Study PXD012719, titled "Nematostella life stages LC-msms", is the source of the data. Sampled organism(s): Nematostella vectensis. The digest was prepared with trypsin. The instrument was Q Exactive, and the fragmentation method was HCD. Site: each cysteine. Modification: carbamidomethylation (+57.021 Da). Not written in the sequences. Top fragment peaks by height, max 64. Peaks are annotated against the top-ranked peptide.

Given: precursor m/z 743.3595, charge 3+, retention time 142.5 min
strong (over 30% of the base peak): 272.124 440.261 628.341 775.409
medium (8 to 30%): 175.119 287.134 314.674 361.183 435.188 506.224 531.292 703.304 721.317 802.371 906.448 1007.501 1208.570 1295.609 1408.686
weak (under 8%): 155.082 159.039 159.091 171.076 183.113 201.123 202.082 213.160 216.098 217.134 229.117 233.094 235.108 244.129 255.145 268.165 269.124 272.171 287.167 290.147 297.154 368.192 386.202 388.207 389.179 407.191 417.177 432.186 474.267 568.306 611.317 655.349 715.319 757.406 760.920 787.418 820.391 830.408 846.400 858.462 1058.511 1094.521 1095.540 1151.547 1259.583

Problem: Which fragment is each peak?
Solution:
175.119	y1 +R
290.147	y2 +D
361.183	y3 +A
474.267	y4 +I
531.292	y5 +G
628.341	y6 +P
314.674	y6 2+
775.409	y7 +F
388.207	y7 2+
906.448	y8 +M
1007.501	y9 +T
1094.521	y10 +S
1151.547	y11 +G
1208.570	y12 +G
1295.609	y13 +S
1408.686	y14 +L
159.039	b1 +[Carbamyl]-D
272.124	b2 +L
435.188	b3 +Y
506.224	b4 +A
721.317	b6 +NT
820.391	b7 +V
611.317	y6-NH3
757.406	y7-H2O
417.177	b3-H2O
703.304	b6-H2O
802.371	b7-H2O
244.129	a2
407.191	a3
155.082	PG internal
183.113	TV-H2O internal
201.123	TV internal
202.082	SGG internal
213.160	VL internal
216.098	NT internal
233.094	TM internal
235.108	YA internal
268.165	PGI internal
269.124	ANT-H2O internal
287.134	ANT internal
386.202	ANTV internal

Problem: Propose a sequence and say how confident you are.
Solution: {"[Carbamyl]-DLYANTVLSGGSTMFPGIADR": "90%"}

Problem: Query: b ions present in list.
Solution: b1, b2, b3, b4, b6 and b7.